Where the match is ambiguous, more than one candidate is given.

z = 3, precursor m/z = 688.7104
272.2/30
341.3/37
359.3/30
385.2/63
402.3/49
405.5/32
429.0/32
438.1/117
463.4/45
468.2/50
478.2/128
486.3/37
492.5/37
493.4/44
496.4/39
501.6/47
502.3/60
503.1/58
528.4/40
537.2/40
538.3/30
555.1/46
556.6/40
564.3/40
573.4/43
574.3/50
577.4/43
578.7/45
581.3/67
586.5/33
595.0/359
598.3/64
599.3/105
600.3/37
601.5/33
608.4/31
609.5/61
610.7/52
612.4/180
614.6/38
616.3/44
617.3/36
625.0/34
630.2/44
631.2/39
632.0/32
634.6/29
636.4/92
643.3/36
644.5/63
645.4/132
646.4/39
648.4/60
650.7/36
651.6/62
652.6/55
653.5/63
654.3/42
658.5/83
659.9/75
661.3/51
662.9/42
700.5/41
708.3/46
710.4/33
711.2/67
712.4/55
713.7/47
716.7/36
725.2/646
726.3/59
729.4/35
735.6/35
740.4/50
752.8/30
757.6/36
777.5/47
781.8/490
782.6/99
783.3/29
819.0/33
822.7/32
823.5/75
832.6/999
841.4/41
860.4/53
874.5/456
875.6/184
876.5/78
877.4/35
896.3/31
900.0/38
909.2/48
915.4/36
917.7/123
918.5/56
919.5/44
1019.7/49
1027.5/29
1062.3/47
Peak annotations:
725.2	y13++
781.8	y14++
874.5	y8
595.0	y11++
875.6	y8 M+1
612.4	y16+++
478.2	y4
917.7	y16++
599.3	b5-NH3
402.3	b3
777.5	y7
616.3	b5
577.4	y5
600.3	b5-NH3 M+1
729.4	b6
Match: DDK[Carbamyl]TLLFGEKPVTVFGVR 80% or [Carbamyl]-DDKTLLFGEKPVTVFGVR 5%
Same sequence; the site is what is uncertain.

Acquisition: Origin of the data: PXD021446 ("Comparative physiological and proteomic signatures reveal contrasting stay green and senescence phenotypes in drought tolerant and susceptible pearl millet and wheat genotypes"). Species in the dataset: Triticum aestivum and [Pennisetum] glaucum subsp. monodii. Comparative physiological and proteomic study of drought stress responses in drought-tolerant and susceptible genotypes of pearl millet (843-22B, ICTP8203) and wheat (White Fife, TRI 5630). Roots, leaves and seeds were collected from well-watered control and drought-stressed plants with four biological replicates per condition to define stay-green and senescence proteome signatures. Recorded for this sample: extract: total protein, SDS-PAGE pre-fractionated, in-gel tryptic digest. The enzyme used for digestion was trypsin. The spectra come from LTQ Orbitrap Elite, and fragmentation was by CID. Fragment m/z values are accurate only to about 0.5.